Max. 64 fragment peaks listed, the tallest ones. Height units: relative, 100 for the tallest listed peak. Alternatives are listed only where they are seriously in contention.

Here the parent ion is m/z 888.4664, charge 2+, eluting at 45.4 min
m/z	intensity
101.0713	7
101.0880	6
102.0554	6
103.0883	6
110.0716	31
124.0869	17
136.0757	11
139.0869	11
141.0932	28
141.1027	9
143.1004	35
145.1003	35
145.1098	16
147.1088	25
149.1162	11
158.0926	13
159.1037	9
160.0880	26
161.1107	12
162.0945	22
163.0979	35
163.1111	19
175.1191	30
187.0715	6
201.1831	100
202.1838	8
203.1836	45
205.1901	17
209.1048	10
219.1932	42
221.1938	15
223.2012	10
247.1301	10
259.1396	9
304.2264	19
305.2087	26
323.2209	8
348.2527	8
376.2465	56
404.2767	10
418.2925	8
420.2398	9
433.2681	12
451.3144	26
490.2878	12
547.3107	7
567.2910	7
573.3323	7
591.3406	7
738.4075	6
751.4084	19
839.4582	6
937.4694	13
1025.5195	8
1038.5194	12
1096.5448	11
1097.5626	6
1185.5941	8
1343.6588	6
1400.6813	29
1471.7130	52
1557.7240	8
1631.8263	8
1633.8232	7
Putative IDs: {"[iTRAQ8plex]-AGGTFTGEALQYTR": 0.99}
PTMs: an iTRAQ 8-plex tag on the N-terminus | Formula: C71[13C]7H122N21[15N]O25 | Protein's organism: Homo sapiens | Neutral mass: 1774.918 Da | Termini: one end was not made by the enzyme
Identified fragments: y1 (175.1191); y4 (567.2910); y6 (751.4084); y8 (937.4694); y9 (1038.5194); y10 (1185.5941); y12 (1343.6588); y13 (1400.6813); b1 (376.2465); b2 (433.2681); b3 (490.2878); b4 (591.3406); b5 (738.4075); b6 (839.4582); b8 (1025.5195); b9 (1096.5448); y1-NH3 (158.0926); y2-NH3 (259.1396); b4-H2O (573.3323); a1 (348.2527); imm(Q) (101.0713); imm(E) (102.0554); imm(Y) (136.0757)

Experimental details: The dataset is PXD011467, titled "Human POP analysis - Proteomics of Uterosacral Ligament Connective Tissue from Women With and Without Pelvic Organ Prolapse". Origin (species): Homo sapiens. Experimental condition: material: uterosacral ligament connective tissue. Proteolysis: trypsin. Acquired on Q Exactive.